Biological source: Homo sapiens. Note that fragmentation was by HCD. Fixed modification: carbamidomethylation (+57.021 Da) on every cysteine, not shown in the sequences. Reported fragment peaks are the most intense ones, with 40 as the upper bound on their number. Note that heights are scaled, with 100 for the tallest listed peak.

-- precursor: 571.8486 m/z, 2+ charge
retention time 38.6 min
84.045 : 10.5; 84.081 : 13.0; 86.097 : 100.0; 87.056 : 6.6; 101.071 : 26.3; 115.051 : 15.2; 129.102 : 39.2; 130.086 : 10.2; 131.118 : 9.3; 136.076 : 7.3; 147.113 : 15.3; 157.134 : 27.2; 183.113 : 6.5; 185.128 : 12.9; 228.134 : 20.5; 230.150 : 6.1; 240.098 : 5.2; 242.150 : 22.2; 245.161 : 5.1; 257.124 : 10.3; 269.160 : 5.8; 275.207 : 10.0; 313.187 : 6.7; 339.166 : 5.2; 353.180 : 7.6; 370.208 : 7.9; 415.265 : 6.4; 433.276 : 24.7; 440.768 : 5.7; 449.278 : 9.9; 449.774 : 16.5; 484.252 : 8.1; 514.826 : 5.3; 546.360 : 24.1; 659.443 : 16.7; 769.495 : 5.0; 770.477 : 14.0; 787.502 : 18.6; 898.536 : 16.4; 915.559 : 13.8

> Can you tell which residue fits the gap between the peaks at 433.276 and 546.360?
The step is 113.084; leucine or isoleucine (L/I) has residue mass 113.084 and matches it.

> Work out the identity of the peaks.
y1 +K 147.113
y2 +K 275.207
y4 +GT 433.276
y5 +L 546.360
y6 +I 659.443
y7 +Q 787.502
y8 +Q 915.559
y9++ +L 514.826
b1 +[Carbamyl]-A 115.051
b2 +L 228.134
b4 +QQ 484.252
y1-H2O 129.102
y1-NH3 130.086
y4-H2O 415.265
y7-H2O 769.495
y7-NH3 770.477
y8-NH3 898.536
y8-H2O++ 449.278
y8-NH3++ 449.774
b3-NH3 339.166
a1 87.056
internal TK 230.150
internal LQ 242.150
internal QQ 257.124
internal LQQ 370.208
imm. Q-NH3 84.045
imm. K-NH3 84.081
imm. L/I 86.097
imm. Q 101.071

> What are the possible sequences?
{"[Carbamyl]-ALQQILGTKK": "very strong, 99%"}

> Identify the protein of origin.
Periostin (POSTN, Q15063), residues 45 to 54.

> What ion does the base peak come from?
m/z 86.097 is identified as imm. L/I, representing the immonium ion of leucine or isoleucine.

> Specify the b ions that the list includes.
b1, b2 and b4.

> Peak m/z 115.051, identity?
The ion b1 accounts for m/z 115.051: the first residue (A), charge 1+.